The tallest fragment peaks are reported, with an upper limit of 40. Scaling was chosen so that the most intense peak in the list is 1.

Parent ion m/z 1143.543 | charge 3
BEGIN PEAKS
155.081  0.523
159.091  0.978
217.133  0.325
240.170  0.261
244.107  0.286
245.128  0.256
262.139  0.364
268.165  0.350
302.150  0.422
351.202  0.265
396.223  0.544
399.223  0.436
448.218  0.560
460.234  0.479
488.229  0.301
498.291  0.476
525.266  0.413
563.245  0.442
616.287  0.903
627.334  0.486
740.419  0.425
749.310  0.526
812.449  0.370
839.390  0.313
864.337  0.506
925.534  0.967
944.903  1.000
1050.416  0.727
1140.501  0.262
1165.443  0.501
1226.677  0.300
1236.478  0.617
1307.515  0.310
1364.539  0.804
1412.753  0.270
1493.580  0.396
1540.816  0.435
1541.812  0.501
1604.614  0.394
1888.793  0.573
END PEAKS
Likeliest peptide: GKPTSLVELPFGWQPGIQEGAADWDE[+57.0215]DWDK
ID confidence: 0.85
Modifications: carbamidomethylation on E26 | Share of listed intensity explained: 90%
Identified fragments: 155.08: PG internal; 159.09: imm W; 217.13: PF-CO internal; 244.11: GW internal; 245.13: PF internal; 262.14: y2; 268.17: PGI internal; 302.15: PFG internal; 396.22: QPGI internal; 399.22: PTSL internal; 448.22: y3; 488.23: PFGW internal; 498.29: PTSLV internal; 525.27: PGIQE internal; 563.25: y4; 616.29: PFGWQ internal; 627.33: PTSLVE internal; 749.31: y5; 812.45: b8; 864.34: y6; 925.53: b9; 944.90: y16++; 1050.42: y7; 1165.44: y8; 1226.68: b12; 1236.48: y9; 1307.52: y10; 1364.54: y11; 1412.75: b13; 1493.58: y12; 1540.82: b14; 1541.81: b14 M+1; 1604.61: y13-NH3; 1888.79: y16

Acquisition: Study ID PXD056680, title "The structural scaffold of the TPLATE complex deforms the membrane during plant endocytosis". Material from Arabidopsis thaliana was analysed. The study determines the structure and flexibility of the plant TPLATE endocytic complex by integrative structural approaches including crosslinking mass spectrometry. The protease used was trypsin.